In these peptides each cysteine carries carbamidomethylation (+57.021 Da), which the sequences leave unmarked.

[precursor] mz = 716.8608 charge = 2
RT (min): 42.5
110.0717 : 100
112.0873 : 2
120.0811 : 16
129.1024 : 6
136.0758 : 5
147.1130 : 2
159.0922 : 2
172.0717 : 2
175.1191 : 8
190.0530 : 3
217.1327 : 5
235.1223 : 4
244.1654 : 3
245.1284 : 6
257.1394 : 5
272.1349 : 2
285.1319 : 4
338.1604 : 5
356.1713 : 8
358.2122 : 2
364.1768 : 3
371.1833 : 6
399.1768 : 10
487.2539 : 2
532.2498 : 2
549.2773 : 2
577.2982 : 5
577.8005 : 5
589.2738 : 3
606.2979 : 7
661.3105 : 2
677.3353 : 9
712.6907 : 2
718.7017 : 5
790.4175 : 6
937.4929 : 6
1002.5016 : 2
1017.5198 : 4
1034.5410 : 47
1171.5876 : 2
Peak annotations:
175.1191 y1 +R
549.2773 y4 +PYN
606.2979 y5 +G
677.3353 y6 +A
790.4175 y7 +I
937.4929 y8 +F
1034.5410 y9 +P
1171.5876 y10 +H
399.1768 b3 +[Carbamyl]-AFH
272.1349 y2-NH3
532.2498 y4-NH3
589.2738 y5-NH3
1017.5198 y9-NH3
371.1833 a3
217.1327 internal PF-CO
245.1284 internal PF
257.1394 internal FH-CO
285.1319 internal FH
358.2122 internal PFI
110.0717 immonium H
112.0873 immonium R-NH3
120.0811 immonium F
136.0758 immonium Y
Sequence: [Carbamyl]-AFHPFIAGPYNR [confident]
Mods: carbamylation on the N-terminus
Molecular formula: C68H93N19O16
Explained intensity: 81%
Species: Homo sapiens
Order not fixed by the main ion series: A1-F2, P9-N11

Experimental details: Organism(s): Homo sapiens. Sample details: material: lung tissue; clinical group: lung squamous cell carcinoma tumor; method: label-free LC-MS/MS, Q Exactive, basic reversed-phase fractionation; fraction: bRPLC fraction 11. Proteolysis was carried out with trypsin. Fragmentation mode: HCD.